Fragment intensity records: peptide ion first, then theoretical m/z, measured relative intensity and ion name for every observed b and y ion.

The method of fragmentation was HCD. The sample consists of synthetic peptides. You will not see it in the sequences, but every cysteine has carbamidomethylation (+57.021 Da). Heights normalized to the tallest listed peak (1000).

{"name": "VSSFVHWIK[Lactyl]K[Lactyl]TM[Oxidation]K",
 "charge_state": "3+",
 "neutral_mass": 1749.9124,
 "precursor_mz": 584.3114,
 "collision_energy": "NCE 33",
 "mz": [147.113, 187.108, 294.148, 395.196, 421.208, 595.312, 616.329, 665.863, 739.397, 782.913, 795.428, 826.429, 908.512, 1094.591, 1231.650],
 "intensity": [784, 520, 365, 385, 84, 278, 700, 156, 89, 459, 1000, 612, 580, 879, 377],
 "label": ["y1", "b2", "y2", "y3", "b4", "y4", "y8++", "y9++", "y10++", "y11++", "y5", "y12++", "y6", "y7", "y8"]}

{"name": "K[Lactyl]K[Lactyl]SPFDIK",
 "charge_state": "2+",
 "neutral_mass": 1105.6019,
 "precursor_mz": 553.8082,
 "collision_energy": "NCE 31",
 "mz": [147.113, 260.197, 310.176, 366.700, 375.224, 401.239, 424.213, 488.271, 522.292, 619.345, 706.377, 732.393, 847.420, 906.493, 960.504],
 "intensity": [1000, 704, 81, 16, 244, 642, 44, 553, 39, 227, 962, 73, 174, 193, 48],
 "label": ["y1", "y2", "y5++", "b5++", "y3", "b2", "b6++", "b3", "y4", "y5", "y6", "b5", "b6", "y7", "b7"]}

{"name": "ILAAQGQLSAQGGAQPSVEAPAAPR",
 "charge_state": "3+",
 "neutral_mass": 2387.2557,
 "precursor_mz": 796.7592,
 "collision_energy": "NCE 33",
 "mz": [175.119, 227.175, 256.153, 272.172, 298.213, 343.209, 369.250, 414.246, 497.308, 497.769, 511.299, 554.330, 582.336, 682.388, 711.378, 795.472, 810.447, 882.504, 897.479, 953.541, 994.532, 1081.600, 1138.621, 1193.627, 1195.643, 1250.649, 1266.680, 1307.670, 1394.739, 1435.729],
 "intensity": [35, 96, 24, 66, 64, 22, 30, 14, 36, 108, 260, 14, 213, 63, 216, 59, 111, 32, 130, 32, 1000, 14, 10, 30, 18, 25, 16, 40, 12, 9],
 "label": ["y1", "b2", "y5++", "y2", "b3", "y3", "b4", "y4", "b5", "y10++", "y5", "b6", "y6", "b7", "y7", "b8", "y8", "b9", "y9", "b10", "y10", "b11", "b12", "y12", "b13", "y13", "b14", "y14", "b15", "y15"]}

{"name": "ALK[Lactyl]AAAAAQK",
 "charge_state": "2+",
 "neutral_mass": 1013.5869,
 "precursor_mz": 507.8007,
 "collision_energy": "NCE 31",
 "mz": [147.113, 185.128, 275.171, 280.164, 346.208, 385.245, 415.740, 417.246, 456.282, 472.282, 488.283, 527.319, 559.320, 598.356, 630.357, 830.473],
 "intensity": [914, 348, 85, 34, 252, 366, 503, 170, 49, 114, 95, 19, 334, 85, 1000, 410],
 "label": ["y1", "b2", "y2", "y6++", "y3", "b3", "y8++", "y4", "b4", "y9++", "y5", "b5", "y6", "b6", "y7", "y8"]}

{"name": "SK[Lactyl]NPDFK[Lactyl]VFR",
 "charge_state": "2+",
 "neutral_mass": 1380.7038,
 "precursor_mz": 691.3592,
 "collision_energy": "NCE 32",
 "mz": [175.119, 288.155, 322.187, 402.198, 421.256, 481.235, 490.764, 499.251, 530.769, 547.785, 621.372, 768.440, 883.467, 980.520, 1094.563],
 "intensity": [330, 839, 149, 264, 114, 7, 126, 3, 22, 28, 111, 286, 46, 1000, 698],
 "label": ["y1", "b2", "y2", "b3", "y3", "b7++", "y7++", "b4", "b8++", "y8++", "y4", "y5", "y6", "y7", "y8"]}

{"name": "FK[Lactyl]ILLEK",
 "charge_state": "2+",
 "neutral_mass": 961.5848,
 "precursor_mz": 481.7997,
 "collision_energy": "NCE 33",
 "mz": [147.113, 276.155, 348.192, 389.239, 408.265, 461.276, 502.324, 574.360, 615.408, 815.524],
 "intensity": [584, 371, 731, 629, 86, 426, 441, 178, 1000, 491],
 "label": ["y1", "y2", "b2", "y3", "y6++", "b3", "y4", "b4", "y5", "y6"]}

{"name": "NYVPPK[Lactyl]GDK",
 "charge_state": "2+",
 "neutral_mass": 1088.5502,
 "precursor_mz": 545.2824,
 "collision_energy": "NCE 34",
 "mz": [147.113, 262.140, 278.114, 308.669, 319.161, 357.195, 377.182, 386.205, 406.729, 519.277, 616.330, 713.383, 812.451, 975.515],
 "intensity": [32, 3, 258, 5, 17, 105, 196, 3, 2, 42, 195, 1000, 168, 5],
 "label": ["y1", "y2", "b2", "y5++", "y3", "y6++", "b3", "b6++", "y7++", "y4", "y5", "y6", "y7", "y8"]}

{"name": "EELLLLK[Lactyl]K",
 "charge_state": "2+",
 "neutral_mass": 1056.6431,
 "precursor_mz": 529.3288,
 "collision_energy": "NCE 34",
 "mz": [147.113, 259.092, 347.229, 372.177, 460.313, 485.261, 573.397, 686.481, 799.565, 911.545],
 "intensity": [245, 463, 889, 142, 766, 27, 1000, 556, 288, 24],
 "label": ["y1", "b2", "y2", "b3", "y3", "b4", "y4", "y5", "y6", "b7"]}

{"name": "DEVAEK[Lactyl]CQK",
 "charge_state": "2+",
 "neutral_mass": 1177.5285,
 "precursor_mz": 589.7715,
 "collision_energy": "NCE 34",
 "mz": [147.113, 245.077, 344.145, 544.225],
 "intensity": [225, 1000, 121, 60],
 "label": ["y1", "b2", "b3", "b5"]}

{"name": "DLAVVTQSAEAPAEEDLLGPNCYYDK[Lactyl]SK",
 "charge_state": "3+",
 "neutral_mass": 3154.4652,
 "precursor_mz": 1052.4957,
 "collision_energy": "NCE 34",
 "mz": [147.113, 229.118, 234.145, 300.155, 399.224, 434.261, 498.292, 549.288, 599.340, 712.351, 875.415, 1303.562],
 "intensity": [290, 682, 220, 1000, 974, 215, 336, 312, 163, 359, 229, 598],
 "label": ["y1", "b2", "y2", "b3", "b4", "y3", "b5", "y4", "b6", "y5", "y6", "y10"]}

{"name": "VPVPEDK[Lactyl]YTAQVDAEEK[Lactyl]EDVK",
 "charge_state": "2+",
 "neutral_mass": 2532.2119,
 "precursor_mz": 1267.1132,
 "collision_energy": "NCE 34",
 "mz": [147.113, 197.128, 246.181, 296.197, 361.208, 393.250, 490.251, 637.319, 690.367, 819.409, 837.435, 948.452, 1000.499, 1019.489, 1134.516, 1233.584, 1361.643, 1432.680, 1533.728, 1696.791],
 "intensity": [203, 1000, 316, 215, 168, 72, 201, 165, 253, 187, 118, 191, 90, 427, 424, 319, 289, 362, 399, 292],
 "label": ["y1", "b2", "y2", "b3", "y3", "b4", "y4", "b6", "y5", "y6", "b7", "y7", "b8", "y8", "y9", "y10", "y11", "y12", "y13", "y14"]}